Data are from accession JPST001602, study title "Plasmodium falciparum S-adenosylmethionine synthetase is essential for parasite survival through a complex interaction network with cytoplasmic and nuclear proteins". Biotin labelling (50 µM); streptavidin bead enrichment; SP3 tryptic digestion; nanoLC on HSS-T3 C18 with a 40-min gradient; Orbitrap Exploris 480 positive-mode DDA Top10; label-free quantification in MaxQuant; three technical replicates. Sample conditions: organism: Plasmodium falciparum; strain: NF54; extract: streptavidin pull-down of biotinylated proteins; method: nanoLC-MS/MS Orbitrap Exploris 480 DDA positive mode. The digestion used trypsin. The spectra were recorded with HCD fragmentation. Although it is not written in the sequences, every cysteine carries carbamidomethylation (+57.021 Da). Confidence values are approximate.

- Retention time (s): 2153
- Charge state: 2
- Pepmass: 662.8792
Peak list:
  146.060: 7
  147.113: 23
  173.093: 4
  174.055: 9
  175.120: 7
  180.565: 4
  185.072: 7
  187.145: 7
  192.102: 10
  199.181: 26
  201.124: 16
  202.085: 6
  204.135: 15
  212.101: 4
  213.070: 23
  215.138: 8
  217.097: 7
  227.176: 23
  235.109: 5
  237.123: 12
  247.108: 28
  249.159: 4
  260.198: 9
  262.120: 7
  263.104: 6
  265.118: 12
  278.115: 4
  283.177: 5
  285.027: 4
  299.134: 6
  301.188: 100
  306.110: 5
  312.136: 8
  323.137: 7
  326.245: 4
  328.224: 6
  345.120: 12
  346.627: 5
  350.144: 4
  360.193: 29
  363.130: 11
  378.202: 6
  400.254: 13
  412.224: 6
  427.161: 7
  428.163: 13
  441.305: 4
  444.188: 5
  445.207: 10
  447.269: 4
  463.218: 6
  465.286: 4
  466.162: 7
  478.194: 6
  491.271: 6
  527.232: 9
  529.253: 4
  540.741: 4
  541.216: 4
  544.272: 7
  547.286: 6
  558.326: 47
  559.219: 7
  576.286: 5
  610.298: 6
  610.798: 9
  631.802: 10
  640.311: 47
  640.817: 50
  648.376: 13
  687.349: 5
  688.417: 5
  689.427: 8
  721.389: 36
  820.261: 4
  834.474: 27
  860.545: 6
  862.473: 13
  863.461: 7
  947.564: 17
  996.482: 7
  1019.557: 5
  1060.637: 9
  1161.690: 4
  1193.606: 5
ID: YTLLLYPSNLK
Probability correct: 99%
Modified residues: none | Molecular formula: C64H101N13O17 | Calculated monoisotopic mass: 1323.7438 Da | Precursor error: +0.0 ppm | Bond coverage: 8 of 10 | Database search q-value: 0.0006 | Measured neutral mass: 1323.744 Da
Labelled peaks:
m/z 147.113: y1 +K
m/z 260.198: y2 +L
m/z 558.326: y5 +PSN
m/z 721.389: y6 +Y
m/z 834.474: y7 +L
m/z 947.564: y8 +L
m/z 1060.637: y9 +L
m/z 1161.690: y10 +T
m/z 265.118: b2 +YT
m/z 378.202: b3 +L
m/z 247.108: b2-18
m/z 360.193: b3-18
m/z 237.123: a2
m/z 299.134: int PSN
m/z 328.224: int TLL
m/z 441.305: int TLLL